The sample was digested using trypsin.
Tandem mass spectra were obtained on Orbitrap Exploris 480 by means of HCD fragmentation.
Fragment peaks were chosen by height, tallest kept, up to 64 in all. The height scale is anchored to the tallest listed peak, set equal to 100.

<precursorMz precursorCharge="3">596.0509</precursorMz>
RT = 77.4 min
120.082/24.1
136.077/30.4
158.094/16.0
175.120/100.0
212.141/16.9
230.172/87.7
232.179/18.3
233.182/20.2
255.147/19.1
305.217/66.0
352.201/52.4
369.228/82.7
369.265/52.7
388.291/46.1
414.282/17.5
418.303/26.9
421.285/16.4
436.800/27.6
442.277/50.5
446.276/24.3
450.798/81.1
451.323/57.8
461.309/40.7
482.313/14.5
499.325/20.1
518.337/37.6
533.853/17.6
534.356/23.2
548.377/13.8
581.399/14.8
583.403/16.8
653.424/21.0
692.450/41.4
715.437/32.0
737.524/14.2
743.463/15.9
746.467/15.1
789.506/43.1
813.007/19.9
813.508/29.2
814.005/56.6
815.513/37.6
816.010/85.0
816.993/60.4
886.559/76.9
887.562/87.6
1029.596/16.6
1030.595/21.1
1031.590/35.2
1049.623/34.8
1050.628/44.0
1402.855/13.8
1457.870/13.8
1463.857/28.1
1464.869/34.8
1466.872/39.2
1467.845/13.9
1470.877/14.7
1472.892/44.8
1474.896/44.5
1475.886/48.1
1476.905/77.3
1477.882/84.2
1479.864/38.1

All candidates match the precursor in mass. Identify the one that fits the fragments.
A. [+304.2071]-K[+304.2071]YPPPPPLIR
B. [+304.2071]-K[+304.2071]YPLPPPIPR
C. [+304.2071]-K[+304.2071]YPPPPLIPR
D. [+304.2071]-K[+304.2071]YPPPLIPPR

Chosen: D ([+304.2071]-K[+304.2071]YPPPLIPPR). The counts of b and y ions that match are 9 for A, 9 for B, 9 for C and 11 for D.

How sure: confident, 99%
Ions assigned: y_1 (175.120), y_3 (369.228), y_4 (482.313), y_6 (692.450), y_7 (789.506), y_8 (886.559), y_9 (1049.623), b_1 (737.524), b_1++ (369.265), b_2++ (450.798), b_3++ (499.325), y_1-NH3 (158.094), y_2-NH3 (255.147), y_3-NH3 (352.201), int PPLI (421.285), int PPPLI (518.337), imm. Y (136.077), tag ion (305.217), y_9 isotope (1050.628)